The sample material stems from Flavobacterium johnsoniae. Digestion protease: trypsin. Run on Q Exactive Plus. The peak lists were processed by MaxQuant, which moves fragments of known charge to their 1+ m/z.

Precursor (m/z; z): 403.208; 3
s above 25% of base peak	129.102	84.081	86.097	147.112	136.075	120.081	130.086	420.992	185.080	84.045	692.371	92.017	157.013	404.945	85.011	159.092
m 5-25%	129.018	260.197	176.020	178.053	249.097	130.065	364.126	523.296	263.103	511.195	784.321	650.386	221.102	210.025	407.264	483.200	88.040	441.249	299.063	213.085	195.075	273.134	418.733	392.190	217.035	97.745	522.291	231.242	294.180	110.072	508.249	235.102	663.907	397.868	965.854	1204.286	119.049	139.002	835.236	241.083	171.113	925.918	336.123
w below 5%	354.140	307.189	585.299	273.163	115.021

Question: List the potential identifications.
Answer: QENWKDFIK (confidence 0.99)

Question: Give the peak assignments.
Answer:
ion	m/z
y1-H2O	129.102
imm(K-NH3)	84.081
imm(L/I)	86.097
y1	147.112
imm(F)	120.081
y1-NH3	130.086
imm(E-H2O)	84.045
imm(W)	159.092
y2	260.197
b6-NH3	784.321
y5	650.386
y3	407.264
imm(D)	88.040
y6²⁺	418.733
y4	522.291
b2-NH3	241.083
b3-H2O	354.140

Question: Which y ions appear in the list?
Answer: y1, y2, y3, y4, y5 and y6.

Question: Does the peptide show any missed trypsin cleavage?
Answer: Cleavage was missed after K5, for a total of 1.

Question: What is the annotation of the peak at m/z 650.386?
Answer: The m/z 650.386 peak is y5, meaning the last 5 residues (KDFIK), charge 1+.